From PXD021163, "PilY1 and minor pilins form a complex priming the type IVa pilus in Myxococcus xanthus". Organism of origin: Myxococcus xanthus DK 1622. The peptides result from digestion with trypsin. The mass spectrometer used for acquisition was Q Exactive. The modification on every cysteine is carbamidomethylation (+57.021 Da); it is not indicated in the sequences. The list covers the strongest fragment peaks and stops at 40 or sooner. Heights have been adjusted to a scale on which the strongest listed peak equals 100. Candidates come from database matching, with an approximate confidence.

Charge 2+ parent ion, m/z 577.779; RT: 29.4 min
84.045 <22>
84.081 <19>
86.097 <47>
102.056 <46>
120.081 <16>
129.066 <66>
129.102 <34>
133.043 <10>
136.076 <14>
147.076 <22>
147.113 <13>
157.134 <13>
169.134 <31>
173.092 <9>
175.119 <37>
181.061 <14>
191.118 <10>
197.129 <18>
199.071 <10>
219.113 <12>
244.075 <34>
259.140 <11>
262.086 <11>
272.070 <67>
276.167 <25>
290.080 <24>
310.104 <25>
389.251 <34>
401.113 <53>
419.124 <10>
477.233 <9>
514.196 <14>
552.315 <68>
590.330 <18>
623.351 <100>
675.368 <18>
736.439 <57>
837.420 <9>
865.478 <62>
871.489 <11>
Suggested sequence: ECELAYITR
Est. probability: 99%
Explained intensity: 64%
Bonds covered: 7 of 8
Source protein: Glutamine--fructose-6-phosphate aminotransferase [isomerizing] (glmS, Q1DF02)
Species: Myxococcus xanthus
Precursor neutral mass: 1153.543 Da
Order not fixed by the main ion series: E1-C2
Peak assignments:
84.045  immonium E-H2O
86.097  immonium L/I
102.056  a(1)
133.043  immonium C(cam)
136.076  immonium Y
175.119  y(1)
259.140  y(2)-NH3
262.086  a(2)
272.070  b(2)-H2O
276.167  y(2)
290.080  b(2)
389.251  y(3)
401.113  b(3)-H2O
419.124  b(3)
477.233  ELAY internal
514.196  b(4)-H2O
552.315  y(4)
623.351  y(5)
736.439  y(6)
865.478  y(7)